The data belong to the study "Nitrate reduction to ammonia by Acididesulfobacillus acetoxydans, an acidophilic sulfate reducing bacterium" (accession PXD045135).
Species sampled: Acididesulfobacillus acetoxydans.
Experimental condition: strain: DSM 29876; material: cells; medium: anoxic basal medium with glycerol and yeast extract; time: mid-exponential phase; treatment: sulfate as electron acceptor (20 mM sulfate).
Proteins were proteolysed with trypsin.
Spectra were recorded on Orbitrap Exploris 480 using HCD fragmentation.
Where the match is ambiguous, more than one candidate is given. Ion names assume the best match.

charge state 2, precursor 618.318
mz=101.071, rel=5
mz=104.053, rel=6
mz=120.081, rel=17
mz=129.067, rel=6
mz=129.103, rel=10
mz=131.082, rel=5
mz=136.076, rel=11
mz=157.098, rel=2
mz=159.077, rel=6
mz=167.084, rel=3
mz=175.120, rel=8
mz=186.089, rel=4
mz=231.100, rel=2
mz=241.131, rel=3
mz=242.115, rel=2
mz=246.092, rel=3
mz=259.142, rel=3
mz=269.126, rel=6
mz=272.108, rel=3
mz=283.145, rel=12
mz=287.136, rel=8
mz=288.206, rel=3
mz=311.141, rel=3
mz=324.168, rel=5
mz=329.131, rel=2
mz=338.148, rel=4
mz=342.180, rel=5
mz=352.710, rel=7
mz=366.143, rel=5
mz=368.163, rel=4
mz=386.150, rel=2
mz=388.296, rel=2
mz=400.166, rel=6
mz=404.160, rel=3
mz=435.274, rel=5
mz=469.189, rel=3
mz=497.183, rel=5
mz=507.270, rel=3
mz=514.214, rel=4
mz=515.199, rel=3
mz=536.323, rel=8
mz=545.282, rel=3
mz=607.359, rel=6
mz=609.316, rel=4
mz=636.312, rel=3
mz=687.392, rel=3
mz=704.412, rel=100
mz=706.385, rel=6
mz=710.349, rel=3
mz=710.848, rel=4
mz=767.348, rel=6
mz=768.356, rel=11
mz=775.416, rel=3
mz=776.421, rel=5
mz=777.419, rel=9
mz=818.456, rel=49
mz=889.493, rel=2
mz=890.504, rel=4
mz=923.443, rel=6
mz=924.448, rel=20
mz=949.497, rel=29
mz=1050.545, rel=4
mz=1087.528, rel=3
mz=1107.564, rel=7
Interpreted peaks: y1 +R = 175.120, y2 +L = 288.206, y3 +F = 435.274, y4 +T = 536.323, y5 +A = 607.359, y6 +P = 704.412, y6(2+) = 352.710, y7 +N = 818.456, y8 +M = 949.497, y9 +T = 1050.545, y10 +G = 1107.564, b2 +GA = 129.067, b3 +G = 186.089, b4 +T = 287.136, y6-NH3 = 687.392, y10-H2O(2+) = 545.282, b4-H2O = 269.126, b5-H2O = 400.166, b6-H2O = 514.214, b6-NH3 = 515.199, a2 = 101.071, a4 = 259.142, p-H2O(2+) = 609.316, internal GT-CO = 131.082, internal GT = 159.077, internal MN = 246.092, internal GTMN = 404.160, Imm-M = 104.053, Imm-F = 120.081
Best match: GAGTMNPATFLR (prob. 99%)
PTMs: none; Calculated monoisotopic mass: 1234.6128 Da; Explained intensity: 64%; Cleavages seen: 10 of 11; Source protein: Glycine--tRNA ligase alpha subunit (glyQ, A0A8S0WRR2); Protein positions: 75-86; Taxon: Acididesulfobacillus acetoxydans; Order taken from the database: G1-A2
Further peaks fit a co-eluting peptide: FYGVMEGQFR (2+), giving b2 = 311.141, b3 = 368.163, y4 = 507.270, y5 = 636.312, y8 = 923.443